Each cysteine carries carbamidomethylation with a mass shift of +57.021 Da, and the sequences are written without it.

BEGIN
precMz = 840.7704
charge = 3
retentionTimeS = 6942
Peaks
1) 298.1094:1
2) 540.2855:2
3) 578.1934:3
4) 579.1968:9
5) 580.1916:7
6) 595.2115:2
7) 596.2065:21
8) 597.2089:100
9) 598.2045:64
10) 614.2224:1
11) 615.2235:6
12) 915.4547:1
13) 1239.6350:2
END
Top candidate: SPFGVPGMPGLAGLPGGLPDLSQMPK 60%
Measured neutral mass: 2519.289 Da
Matched peaks:
915.4547 → y(8)
1239.6350 → y(12)

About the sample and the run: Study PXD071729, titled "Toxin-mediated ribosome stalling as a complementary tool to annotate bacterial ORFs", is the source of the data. Taxonomy: Mycobacterium tuberculosis H37Rv. The peptides come from proteins digested with trypsin. The instrument used was Orbitrap Eclipse.